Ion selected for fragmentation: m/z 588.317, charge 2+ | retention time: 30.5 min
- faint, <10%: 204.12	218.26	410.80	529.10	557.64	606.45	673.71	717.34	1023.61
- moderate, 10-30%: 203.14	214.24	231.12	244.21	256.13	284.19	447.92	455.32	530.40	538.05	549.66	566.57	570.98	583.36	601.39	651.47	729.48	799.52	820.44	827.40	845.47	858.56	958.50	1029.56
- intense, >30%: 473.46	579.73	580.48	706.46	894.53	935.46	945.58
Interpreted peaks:
- 203.14: a2
- 218.26: y2
- 231.12: b2
- 473.46: y9^2
- 530.40: y5
- 538.05: y10^2
- 579.73: p-H2O^2
- 583.36: y6-H2O
- 601.39: y6
- 717.34: b7
- 729.48: y7
- 827.40: b8-H2O
- 845.47: b8
- 858.56: y8
- 945.58: y9
- 958.50: b9
- 1029.56: b10
Call: TESEKAAQLAK - 99%
Mods: none
Molecular formula: C49H86N14O19
Matched intensity: 43%
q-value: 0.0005
From protein: Calpastatin (CAST, A0A6J0TK89)
Location: 111-121
Species: Pogona vitticeps
Residues the ladder does not order: none

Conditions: The sample was taken from Pogona vitticeps. The proteins underwent trypsin digestion. The instrument used was Orbitrap Fusion Lumos. Fragment m/z values are accurate only to about 0.5.